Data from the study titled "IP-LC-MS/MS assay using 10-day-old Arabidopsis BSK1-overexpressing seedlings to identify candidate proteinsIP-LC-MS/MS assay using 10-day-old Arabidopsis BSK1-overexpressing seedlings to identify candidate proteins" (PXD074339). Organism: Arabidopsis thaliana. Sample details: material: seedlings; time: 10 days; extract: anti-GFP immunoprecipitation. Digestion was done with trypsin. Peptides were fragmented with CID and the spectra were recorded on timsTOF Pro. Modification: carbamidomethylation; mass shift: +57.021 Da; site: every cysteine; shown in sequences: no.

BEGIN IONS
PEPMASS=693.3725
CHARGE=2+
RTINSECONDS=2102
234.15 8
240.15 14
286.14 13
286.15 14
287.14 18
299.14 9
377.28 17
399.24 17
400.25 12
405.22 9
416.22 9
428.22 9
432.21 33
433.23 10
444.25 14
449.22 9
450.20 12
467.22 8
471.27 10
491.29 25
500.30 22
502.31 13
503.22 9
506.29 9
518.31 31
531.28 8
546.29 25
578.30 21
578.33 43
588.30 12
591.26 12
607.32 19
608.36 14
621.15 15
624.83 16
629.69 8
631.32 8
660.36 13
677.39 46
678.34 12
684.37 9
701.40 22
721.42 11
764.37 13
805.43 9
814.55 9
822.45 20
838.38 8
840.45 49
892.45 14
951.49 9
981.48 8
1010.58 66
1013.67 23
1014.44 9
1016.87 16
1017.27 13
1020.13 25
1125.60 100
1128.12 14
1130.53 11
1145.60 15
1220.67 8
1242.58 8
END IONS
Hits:
1. FLDGIYVSEKSK, 90%
Modified residues: none; Calculated monoisotopic mass: 1384.7238 Da; Backbone bonds with an ion: 7 of 11; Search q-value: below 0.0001; Precursor neutral mass: 1384.730 Da
Fragment matches: 1125.60: y_10, 1010.58: y_9, 840.45: y_7, 677.39: y_6, 578.33: y_5, 432.21: SEKS internal, 546.29: b_5, 491.29: y_4, 822.45: y_7-H2O, 286.14: LDG internal, 660.36: y_6-NH3, 684.37: prec-H2O++, 1220.67: y_11-H2O, 234.15: y_2